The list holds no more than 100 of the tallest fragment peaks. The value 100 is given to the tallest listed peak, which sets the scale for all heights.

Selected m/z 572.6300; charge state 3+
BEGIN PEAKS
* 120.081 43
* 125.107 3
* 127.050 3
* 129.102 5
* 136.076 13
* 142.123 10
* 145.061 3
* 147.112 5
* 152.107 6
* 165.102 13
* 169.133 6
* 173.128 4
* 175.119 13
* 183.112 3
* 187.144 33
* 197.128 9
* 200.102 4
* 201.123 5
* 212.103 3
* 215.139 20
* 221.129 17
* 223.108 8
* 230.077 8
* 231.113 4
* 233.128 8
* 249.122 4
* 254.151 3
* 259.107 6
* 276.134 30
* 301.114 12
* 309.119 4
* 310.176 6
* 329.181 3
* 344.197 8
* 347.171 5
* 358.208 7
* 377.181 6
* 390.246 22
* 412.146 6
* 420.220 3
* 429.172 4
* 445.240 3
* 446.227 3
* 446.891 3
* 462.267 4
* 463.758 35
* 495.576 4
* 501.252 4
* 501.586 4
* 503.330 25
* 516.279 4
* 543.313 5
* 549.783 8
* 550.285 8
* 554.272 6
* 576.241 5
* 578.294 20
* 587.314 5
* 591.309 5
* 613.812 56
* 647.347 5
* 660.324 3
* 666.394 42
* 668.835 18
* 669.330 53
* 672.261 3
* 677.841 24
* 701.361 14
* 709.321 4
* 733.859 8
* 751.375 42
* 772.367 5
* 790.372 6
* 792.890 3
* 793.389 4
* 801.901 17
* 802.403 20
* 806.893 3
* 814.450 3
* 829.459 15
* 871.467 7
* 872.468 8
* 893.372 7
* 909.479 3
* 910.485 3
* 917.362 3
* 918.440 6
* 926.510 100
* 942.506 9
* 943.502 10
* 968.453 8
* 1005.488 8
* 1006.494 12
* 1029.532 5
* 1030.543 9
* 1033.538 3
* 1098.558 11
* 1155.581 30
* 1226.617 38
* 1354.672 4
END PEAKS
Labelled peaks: 926.510 is y7, 613.812 is y10 2+, 669.330 is y11-NH3 2+, 120.081 is Imm-F, 751.375 is y12 2+, 666.394 is y5, 1226.617 is y10, 463.758 is y7 2+, 187.144 is a2, 276.134 is int(FQ), 1155.581 is y9, 503.330 is y4, 677.841 is y11 2+, 390.246 is y3, 215.139 is b2, 802.403 is y13 2+ M+1, 578.294 is y9 2+, 668.835 is y11-H2O 2+, 801.901 is y13 2+, 221.129 is int(TF-CO), 829.459 is y6, 136.076 is Imm-Y, 175.119 is y1, 301.114 is int(AGD[Carbamidomethyl]), 1098.558 is y8, 197.128 is b2-H2O, 344.197 is b3-H2O, 230.077 is int(GD[Carbamidomethyl]), 550.285 is y8 2+ M+1, 549.783 is y8 2+, 790.372 is b7, 377.181 is int(TFQ), 347.171 is int(FQA), 772.367 is b7-H2O, 201.123 is int(IS), 429.172 is int(QAGD[Carbamidomethyl]), 793.389 is y13-NH3 2+, 200.102 is int(QA), 501.586 is y12 3+ M+1, 249.122 is int(TF), 173.128 is int(IS-CO), 501.252 is y12 3+, 1354.672 is y11, 231.113 is int(TF-H2O), 910.485 is y7-NH3 M+1, 183.112 is int(IS-H2O), 909.479 is y7-NH3, 792.890 is y13-H2O 2+
Best candidate: LTFQAGD[Carbamidomethyl]PYYISKR
Confidence: 90%
Could also be: -
Mods: carbamidomethylation on D7
Bond coverage: 12 of 13
Protein match: DNA (cytosine-5)-methyltransferase 3A (DNMT3A, Q9Y6K1)
Position in protein: 188-201

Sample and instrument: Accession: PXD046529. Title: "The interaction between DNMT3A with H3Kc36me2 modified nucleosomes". The sample material stems from Homo sapiens. Conditions of this sample: material: recombinant DNMT3A1 (1-427) in complex with H3Kc36me2 nucleosomes; treatment: EDC/sulfo-NHS cross-linking; extract: gel bands above DNMT3A1 1-427, tryptic digest. The digesting enzyme was trypsin. The instrument used was Orbitrap Fusion Lumos.